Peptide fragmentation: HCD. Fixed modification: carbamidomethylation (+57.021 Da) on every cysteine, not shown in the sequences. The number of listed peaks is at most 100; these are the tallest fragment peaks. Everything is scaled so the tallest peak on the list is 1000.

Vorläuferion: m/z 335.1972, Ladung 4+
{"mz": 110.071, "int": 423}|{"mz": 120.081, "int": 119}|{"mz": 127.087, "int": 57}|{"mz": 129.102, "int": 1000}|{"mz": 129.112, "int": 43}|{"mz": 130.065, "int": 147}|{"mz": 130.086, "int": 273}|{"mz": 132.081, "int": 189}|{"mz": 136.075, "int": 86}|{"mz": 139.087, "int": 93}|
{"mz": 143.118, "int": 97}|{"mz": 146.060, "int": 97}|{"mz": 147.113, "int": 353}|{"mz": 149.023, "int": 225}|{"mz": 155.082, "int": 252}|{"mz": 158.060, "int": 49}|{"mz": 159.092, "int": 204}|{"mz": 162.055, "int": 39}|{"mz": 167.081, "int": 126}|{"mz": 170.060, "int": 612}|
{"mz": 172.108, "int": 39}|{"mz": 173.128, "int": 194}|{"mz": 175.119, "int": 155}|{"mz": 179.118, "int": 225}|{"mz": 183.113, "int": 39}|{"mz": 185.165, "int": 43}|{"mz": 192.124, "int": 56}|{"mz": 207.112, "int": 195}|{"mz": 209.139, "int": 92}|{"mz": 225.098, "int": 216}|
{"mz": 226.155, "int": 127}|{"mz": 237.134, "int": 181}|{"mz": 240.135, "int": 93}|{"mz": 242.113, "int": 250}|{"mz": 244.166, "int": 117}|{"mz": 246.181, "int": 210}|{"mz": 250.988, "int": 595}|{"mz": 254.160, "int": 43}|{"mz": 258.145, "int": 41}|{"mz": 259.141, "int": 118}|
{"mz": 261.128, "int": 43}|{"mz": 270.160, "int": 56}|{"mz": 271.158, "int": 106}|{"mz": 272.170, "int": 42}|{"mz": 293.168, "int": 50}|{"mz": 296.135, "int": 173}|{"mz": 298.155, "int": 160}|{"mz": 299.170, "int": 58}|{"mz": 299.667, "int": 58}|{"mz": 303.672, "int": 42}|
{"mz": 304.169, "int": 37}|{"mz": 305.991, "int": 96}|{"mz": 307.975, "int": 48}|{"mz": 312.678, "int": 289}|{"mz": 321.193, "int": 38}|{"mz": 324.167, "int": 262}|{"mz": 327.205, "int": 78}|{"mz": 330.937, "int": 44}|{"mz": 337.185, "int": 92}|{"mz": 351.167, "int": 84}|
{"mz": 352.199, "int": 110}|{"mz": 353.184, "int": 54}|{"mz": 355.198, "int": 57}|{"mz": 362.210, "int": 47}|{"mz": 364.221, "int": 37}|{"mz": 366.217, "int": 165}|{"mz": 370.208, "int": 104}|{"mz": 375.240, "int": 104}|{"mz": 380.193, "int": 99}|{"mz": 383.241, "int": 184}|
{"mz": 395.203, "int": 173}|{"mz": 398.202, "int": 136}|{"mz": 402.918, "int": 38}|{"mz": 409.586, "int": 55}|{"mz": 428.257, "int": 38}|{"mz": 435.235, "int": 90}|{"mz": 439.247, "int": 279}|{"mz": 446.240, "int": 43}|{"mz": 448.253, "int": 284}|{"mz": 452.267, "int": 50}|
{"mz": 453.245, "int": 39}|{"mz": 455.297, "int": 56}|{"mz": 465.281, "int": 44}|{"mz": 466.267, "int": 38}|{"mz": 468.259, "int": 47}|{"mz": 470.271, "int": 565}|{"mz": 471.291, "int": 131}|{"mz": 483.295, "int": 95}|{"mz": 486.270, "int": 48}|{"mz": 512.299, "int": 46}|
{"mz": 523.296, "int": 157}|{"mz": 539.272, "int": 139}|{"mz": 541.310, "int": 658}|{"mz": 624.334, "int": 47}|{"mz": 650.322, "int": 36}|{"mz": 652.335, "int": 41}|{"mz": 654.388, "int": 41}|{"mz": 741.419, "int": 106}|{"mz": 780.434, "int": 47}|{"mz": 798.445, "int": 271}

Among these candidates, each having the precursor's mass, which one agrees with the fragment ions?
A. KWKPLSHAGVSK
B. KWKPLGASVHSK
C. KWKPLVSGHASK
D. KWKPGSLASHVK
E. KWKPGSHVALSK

D, KWKPGSLASHVK. Matched b and y ion counts: 8 for A, 7 for B, 6 for C, 13 for D and 7 for E.

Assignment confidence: 0.99
Annotation:
147.113,y1
246.181,y2
383.241,y3
192.124,y3^2+
470.271,y4
541.310,y5
271.158,y5^2+
654.388,y6
741.419,y7
798.445,y8
448.253,y9^2+
299.170,y9^3+
512.299,y10^2+
129.102,y1-18
130.086,y1-17
366.217,y3-17
453.245,y4-17
362.210,y7-18^2+
439.247,y9-18^2+
298.155,b2-17
523.296,b4-17
780.434,b7-17
330.937,p-17^4+
240.135,int(GSL-18)
242.113,int(PGS)
258.145,int(GSL)
296.135,int(ASH)
324.167,int(SHV)
355.198,int(PGSL)
370.208,int(KPGS)
395.203,int(ASHV)
110.071,imm H
159.092,imm W